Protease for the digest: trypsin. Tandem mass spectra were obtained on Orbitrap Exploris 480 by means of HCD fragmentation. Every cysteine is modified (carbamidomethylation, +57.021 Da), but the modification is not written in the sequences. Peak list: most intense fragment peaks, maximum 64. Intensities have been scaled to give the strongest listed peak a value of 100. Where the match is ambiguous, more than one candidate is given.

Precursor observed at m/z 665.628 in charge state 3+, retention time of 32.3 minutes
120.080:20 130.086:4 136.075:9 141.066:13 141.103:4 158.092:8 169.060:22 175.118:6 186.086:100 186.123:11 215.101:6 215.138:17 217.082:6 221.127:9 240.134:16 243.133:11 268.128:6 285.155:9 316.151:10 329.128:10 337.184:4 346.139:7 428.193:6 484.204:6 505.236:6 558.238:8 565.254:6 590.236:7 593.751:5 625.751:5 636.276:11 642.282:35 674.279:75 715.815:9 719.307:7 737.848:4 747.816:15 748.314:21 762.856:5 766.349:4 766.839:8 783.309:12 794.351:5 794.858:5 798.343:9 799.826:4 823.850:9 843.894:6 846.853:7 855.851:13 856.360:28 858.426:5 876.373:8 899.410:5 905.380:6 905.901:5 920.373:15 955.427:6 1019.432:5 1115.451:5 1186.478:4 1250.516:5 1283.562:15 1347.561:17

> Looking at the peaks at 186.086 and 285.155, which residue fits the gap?
The residue matching the gap of 99.069 is valine (V), residue mass 99.068.

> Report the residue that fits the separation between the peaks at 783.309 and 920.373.
The peaks are 137.064 apart, matching histidine (H) with residue mass 137.059.

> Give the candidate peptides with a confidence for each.
ANVDTFPACVHM(ox)MSNER
How sure: 85%
Not ruled out: ANVDTFPACVHMM(ox)SNER (prob. 5%)

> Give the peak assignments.
immonium F at 120.080, a2 at 158.092, b2-NH3 at 169.060, y1 at 175.118, b2 at 186.086, internal-VD at 215.101, internal-DT at 217.082, b3-NH3 at 268.128, b3 at 285.155, internal-VDT at 316.151, internal-PAC at 329.128, internal-PACV at 428.193, b5-NH3 at 484.204, y4 at 505.236, y9-CH4SO^2 at 558.238, internal-PACVH at 565.254, y9^2 at 590.236, y10^2 at 625.751, y5 at 636.276, y11-CH4SO^2 at 642.282, y11^2 at 674.279, y12-CH4SO^2 at 715.815, y6-CH4SO at 719.307, y12^2 at 747.816, y12^2 iso1 at 748.314, y6 at 783.309, y13^2 at 798.343, y14-CH4SO^2 at 823.850, y14-H2O^2 at 846.853, y14^2 at 855.851, y15^2 at 905.380, y7 at 920.373, y8 at 1019.432, y10 at 1250.516, y11-CH4SO at 1283.562, y11 at 1347.561

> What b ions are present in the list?
b2 and b3.